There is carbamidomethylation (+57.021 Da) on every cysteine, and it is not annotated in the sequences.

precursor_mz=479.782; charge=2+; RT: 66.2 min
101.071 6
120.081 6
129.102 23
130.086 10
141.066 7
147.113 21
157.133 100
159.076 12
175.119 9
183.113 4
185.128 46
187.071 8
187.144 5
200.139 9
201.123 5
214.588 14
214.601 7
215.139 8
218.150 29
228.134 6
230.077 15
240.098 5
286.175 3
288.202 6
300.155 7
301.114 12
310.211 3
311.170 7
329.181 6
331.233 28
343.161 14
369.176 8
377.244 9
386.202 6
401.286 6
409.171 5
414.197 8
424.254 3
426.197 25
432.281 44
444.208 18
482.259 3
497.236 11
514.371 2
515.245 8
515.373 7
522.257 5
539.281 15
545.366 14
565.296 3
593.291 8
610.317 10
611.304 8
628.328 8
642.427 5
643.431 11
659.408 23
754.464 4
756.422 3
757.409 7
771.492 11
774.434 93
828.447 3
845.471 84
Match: LADNITLAK - confident, 99%
PTMs: none; Formula: C42H75N11O14; Calculated monoisotopic mass: 957.5495 Da; Bonds covered: 8 of 8; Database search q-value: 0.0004; Measured neutral mass: 957.549 Da; Residues the ladder does not order: none
Fragment ions: 129.102 -> y1-H2O | 130.086 -> y1-NH3 | 147.113 -> y1 | 157.133 -> a2 | 159.076 -> internal AD-CO | 185.128 -> b2 | 187.071 -> internal AD | 187.144 -> internal IT-CO | 200.139 -> y2-H2O | 201.123 -> y2-NH3 | 215.139 -> internal IT | 218.150 -> y2 | 228.134 -> internal NI | 230.077 -> internal DN | 286.175 -> internal TLA | 300.155 -> b3 | 301.114 -> internal ADN | 311.170 -> internal NIT-H2O | 329.181 -> internal NIT | 331.233 -> y3 | 343.161 -> internal DNI | 386.202 -> a4 | 414.197 -> b4 | 432.281 -> y4 | 444.208 -> internal DNIT | 545.366 -> y5 | 610.317 -> b6-H2O | 611.304 -> b6-NH3 | 628.328 -> b6 | 659.408 -> y6 | 756.422 -> y7-H2O | 757.409 -> y7-NH3 | 774.434 -> y7 | 828.447 -> y8-NH3 | 845.471 -> y8

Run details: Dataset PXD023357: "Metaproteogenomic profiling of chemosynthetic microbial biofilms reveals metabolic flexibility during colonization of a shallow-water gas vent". Sample details: organism: microbial mat metagenome (Epsilon- and Gammaproteobacteria); material: filamentous microbial biofilm; setting: shallow-water marine gas vent, about 3 m depth; extract: total protein, Laemmli buffer and urea, in-gel trypsin digest; method: label-free nanoLC-MS/MS, C18, Q Exactive HF, data-dependent acquisition. Cleavage enzyme: trypsin.